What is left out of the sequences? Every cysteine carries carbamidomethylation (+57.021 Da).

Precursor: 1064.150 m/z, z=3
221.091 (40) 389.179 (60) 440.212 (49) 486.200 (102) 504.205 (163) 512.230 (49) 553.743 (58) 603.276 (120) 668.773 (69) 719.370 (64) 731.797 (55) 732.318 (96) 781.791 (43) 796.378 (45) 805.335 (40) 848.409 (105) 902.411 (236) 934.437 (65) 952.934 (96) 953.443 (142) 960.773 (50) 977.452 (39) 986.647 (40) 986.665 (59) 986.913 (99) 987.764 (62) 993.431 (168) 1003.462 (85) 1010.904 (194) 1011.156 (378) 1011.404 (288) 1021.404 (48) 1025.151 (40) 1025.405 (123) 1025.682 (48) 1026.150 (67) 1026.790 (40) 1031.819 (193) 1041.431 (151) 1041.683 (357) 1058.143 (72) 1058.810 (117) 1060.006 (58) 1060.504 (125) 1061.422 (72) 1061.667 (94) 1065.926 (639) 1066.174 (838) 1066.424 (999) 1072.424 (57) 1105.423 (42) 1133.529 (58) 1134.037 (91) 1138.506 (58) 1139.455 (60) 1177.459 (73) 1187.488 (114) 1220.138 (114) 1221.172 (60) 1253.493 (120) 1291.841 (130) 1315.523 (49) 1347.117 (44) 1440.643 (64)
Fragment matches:
| m/z | ion |
|---|---|
| 934.437 | y8 |
| 796.378 | y14++ |
| 902.411 | y16++ +PD |
| 952.934 | y17++ +T |
| 1003.462 | y18++ +T |
| 1060.006 | y19++ +L |
| 1133.529 | y20++ +F |
| 993.431 | y26+++ |
| 1072.424 | b9 |
| 1347.117 | y24-NH3++ |
| 1440.643 | y26-H3PO4++ |
| 1058.143 | parent-H2O+++ |
| 953.443 | y17++ isotope |
| 1060.504 | y19++ isotope |
| 1134.037 | y20++ isotope |
Peptide: LVTS(+79.97)NSDQFLTTPDGDEKDITQDNSELK (0.45) / LVTSNS(+79.97)DQFLTTPDGDEKDITQDNSELK (0.30) / LVT(+79.97)SNSDQFLTTPDGDEKDITQDNSELK (0.15)
The fragments leave the site open.
Source protein: Transmembrane anterior posterior transformation protein 1 homolog (TAPT1, Q6NXT6) | Location: 518-545

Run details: The sample derives from Homo sapiens. Proteolysis was carried out with trypsin. Spectra from autoflex.